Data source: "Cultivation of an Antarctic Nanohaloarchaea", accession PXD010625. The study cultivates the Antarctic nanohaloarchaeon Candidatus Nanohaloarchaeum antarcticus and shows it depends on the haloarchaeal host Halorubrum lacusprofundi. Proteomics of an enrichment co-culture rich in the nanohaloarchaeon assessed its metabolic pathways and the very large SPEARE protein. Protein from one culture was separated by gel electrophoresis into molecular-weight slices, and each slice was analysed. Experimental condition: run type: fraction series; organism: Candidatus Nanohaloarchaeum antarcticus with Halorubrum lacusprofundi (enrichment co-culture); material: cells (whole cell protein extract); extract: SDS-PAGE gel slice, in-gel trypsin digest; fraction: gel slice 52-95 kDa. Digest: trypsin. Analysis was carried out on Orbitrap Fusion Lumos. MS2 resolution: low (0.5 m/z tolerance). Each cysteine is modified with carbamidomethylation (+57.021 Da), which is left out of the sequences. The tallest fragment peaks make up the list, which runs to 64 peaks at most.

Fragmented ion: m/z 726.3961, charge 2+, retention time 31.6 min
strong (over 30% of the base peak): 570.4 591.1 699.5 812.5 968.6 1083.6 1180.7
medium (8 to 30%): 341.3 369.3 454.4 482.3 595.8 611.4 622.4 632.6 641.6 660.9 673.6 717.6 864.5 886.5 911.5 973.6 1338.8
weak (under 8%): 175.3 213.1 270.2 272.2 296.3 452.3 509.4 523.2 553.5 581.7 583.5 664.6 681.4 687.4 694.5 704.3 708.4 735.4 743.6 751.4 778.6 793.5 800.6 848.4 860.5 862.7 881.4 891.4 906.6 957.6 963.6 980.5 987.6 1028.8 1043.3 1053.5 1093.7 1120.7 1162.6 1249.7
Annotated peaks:
812.5: y7
570.4: y5
591.1: y11 2+
1180.7: y11
968.6: y9
699.5: y6
1083.6: y10
632.6: y12-H2O 2+
864.5: b9-H2O
911.5: y8
717.6: precursor-H2O 2+
641.6: y12 2+
622.4: b7-H2O
369.3: b4
660.9: y13-H2O 2+
341.3: a4
1338.8: y13
735.4: b8-H2O
270.2: y2-H2O
272.2: b3
681.4: y6-H2O
175.3: y1
1162.6: y11-H2O
523.2: b6-H2O
Ranking: {"IGTPN(+0.98)GVLEPGQLR": "99%"}
Modifications: deamidation on N5
Error: -0.2 ppm
Share of listed intensity explained: 72%
Cleavages seen: 10 of 13
Observed mass: 1450.778 Da
Order not fixed by the main ion series: P10-L13